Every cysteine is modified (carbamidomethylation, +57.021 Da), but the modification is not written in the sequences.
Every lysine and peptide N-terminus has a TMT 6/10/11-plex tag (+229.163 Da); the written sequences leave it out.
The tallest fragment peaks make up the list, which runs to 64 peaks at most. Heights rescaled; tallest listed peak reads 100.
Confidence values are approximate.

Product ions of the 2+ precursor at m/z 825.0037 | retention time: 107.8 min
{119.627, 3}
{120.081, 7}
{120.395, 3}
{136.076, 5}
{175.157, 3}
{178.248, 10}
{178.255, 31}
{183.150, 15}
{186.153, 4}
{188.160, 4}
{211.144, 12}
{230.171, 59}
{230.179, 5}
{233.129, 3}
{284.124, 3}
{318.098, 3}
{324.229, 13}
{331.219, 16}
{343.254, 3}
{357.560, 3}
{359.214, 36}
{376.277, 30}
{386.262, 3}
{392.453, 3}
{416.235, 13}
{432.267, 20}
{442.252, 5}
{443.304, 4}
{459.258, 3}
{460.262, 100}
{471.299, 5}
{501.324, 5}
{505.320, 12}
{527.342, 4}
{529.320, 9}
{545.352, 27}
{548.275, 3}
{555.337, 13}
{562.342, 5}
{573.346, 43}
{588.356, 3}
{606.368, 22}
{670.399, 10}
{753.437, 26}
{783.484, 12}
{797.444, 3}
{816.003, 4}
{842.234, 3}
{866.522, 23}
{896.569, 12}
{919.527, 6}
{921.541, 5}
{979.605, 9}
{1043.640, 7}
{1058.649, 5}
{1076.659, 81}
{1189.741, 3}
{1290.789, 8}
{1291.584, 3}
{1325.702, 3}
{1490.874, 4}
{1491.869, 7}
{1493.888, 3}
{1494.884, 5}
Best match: ETIPILFTEK (0.99)
Theoretical neutral mass: 1647.9853 Da | Error: +4.6 ppm | Share of listed intensity explained: 78% | Backbone bonds with an ion: 9 of 9 | Order taken from the database: none
What each peak is:
imm F 120.081
internal IP-CO 183.150
internal IP 211.144
cleaved tag 230.171
internal IPI 324.229
a1 331.219
b1 359.214
y1 376.277
a2 432.267
b2-H2O 442.252
b2 460.262
internal PILF 471.299
y2 505.320
a3 545.352
b3-H2O 555.337
b3 573.346
y3-H2O 588.356
y3 606.368
b4 670.399
y4 753.437
b5 783.484
precursor-H2O 2+ 816.003
y5 866.522
b6 896.569
y6 979.605
b7 1043.640
y7-H2O 1058.649
y7 1076.659
y8 1189.741
y9 1290.789

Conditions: The analysed material came from Desulfitobacterium hafniense DCB-2. Conditions of this sample: strain: DCB-2; material: cells; extract: OFF-Gel peptide fraction; fraction: 02. Enzymatic digestion was performed using trypsin. Acquisition: HCD on Orbitrap Fusion Lumos.